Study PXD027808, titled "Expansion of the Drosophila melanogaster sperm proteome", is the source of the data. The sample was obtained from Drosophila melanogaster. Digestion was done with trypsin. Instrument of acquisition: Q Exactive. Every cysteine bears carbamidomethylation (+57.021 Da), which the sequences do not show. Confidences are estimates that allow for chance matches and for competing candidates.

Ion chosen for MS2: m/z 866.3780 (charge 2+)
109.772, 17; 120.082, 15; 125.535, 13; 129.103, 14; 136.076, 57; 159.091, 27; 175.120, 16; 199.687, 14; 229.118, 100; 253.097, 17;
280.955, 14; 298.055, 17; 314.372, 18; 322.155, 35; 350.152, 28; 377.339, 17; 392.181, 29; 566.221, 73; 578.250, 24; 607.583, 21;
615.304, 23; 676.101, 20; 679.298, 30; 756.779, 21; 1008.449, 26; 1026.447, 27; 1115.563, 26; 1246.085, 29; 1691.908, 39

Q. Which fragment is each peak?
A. 175.120 (y1), 322.155 (y2), 566.221 (y4), 679.298 (y5), 229.118 (b2), 392.181 (b3), 578.250 (b4), 615.304 (y5-CH4SO), 136.076 (immonium Y), 159.091 (immonium W)

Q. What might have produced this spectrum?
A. {"VEYWM(ox)NDVLDEM(ox)R": "90%"}

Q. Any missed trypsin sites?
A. None.

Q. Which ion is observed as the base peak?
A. m/z 229.118 is due to b2, that is, the first 2 residues (VE), charge 1+.

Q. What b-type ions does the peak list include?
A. b2, b3 and b4.